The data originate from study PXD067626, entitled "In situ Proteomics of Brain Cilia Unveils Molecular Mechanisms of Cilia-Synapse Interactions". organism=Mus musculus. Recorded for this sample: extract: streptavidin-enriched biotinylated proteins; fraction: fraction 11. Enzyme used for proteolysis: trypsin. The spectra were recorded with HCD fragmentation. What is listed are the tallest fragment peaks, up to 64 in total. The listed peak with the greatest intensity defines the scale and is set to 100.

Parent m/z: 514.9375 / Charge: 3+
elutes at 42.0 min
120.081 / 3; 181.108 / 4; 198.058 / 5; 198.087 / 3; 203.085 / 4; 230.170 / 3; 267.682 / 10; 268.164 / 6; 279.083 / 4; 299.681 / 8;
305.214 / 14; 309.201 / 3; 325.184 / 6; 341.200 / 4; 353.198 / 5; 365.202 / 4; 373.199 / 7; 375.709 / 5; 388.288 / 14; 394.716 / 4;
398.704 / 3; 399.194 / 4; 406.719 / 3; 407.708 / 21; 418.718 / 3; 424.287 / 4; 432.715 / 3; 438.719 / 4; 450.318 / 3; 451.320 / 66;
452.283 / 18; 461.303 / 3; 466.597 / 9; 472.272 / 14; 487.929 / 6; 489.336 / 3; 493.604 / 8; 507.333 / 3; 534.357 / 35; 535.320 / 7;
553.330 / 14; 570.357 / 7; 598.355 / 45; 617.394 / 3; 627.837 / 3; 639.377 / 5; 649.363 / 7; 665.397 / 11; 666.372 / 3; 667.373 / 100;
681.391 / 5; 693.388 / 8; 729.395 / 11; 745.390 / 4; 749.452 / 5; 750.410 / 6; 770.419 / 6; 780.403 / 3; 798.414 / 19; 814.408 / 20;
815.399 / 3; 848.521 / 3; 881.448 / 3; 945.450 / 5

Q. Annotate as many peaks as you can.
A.
- 451.320: y(1)
- 598.355: y(2)
- 299.681: y(2)++
- 729.395: y(3)
- 365.202: y(3)++
- 438.719: y(4)++
- 452.283: b(1)
- 553.330: b(2)
- 667.373: b(3)
- 814.408: b(4)
- 945.450: b(5)
- 534.357: y(2)-CH4SO
- 267.682: y(2)-CH4SO++
- 665.397: y(3)-CH4SO
- 406.719: y(4)-CH4SO++
- 535.320: b(2)-H2O
- 649.363: b(3)-H2O
- 750.410: b(4)-CH4SO
- 881.448: b(5)-CH4SO
- 424.287: a(1)
- 639.377: a(3)
- 493.604: precursor-CH4SO+++
- 279.083: int(M[+15.9949]M)
- 120.081: immonium F
- 305.214: intact tag

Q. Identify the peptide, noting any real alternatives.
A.
#1 [+304.2071]-FTNM[+15.9949]MM[+15.9949]K[+304.2071], 85%
#2 [+304.2071]-FTNMM[+15.9949]M[+15.9949]K[+304.2071], 10%

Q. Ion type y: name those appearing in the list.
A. y1, y2, y3 and y4.

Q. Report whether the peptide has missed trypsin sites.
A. It has none.

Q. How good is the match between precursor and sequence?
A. From the calculated m/z, 514.9373, an error of +0.4 ppm follows.

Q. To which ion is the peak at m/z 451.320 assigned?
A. The signal at m/z 451.320 corresponds to y(1), namely the last residue (K), charge 1+.